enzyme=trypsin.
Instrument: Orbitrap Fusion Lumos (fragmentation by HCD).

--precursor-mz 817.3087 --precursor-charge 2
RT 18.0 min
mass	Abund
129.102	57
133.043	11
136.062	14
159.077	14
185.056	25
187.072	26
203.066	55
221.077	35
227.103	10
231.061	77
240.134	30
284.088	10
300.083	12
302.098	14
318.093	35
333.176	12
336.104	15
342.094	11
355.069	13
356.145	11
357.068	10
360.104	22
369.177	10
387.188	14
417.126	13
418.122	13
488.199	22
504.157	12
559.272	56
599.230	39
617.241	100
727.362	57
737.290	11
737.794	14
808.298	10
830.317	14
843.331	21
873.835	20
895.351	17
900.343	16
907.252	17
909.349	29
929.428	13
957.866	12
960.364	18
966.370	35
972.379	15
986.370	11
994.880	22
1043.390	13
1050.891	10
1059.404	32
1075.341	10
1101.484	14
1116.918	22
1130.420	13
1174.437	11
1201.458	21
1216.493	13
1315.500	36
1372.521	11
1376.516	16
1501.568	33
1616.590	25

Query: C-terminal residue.
K, that is, lysine.

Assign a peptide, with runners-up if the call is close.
{"C[Carbamidomethyl]PC[Carbamidomethyl]DGDSDPAPEGEK": "99%"}

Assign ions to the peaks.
{"129.102": "y1-H2O", "133.043": "a1", "333.176": "y3", "418.122": "b3", "559.272": "y5", "727.362": "y7", "737.290": "y14++", "737.794": "y14++ 13C", "808.298": "prec-H2O++", "907.252": "b8", "929.428": "y9", "1075.341": "b10", "1216.493": "y12", "1376.516": "y13"}
Apparently also in the isolation window: DDEKEPEEGEDDRDSANGEDDS (3+), giving y2 221.077, b2 231.061, y3 336.104, b3 360.104, b4 488.199, b5 617.241, b7 843.331, b8 972.379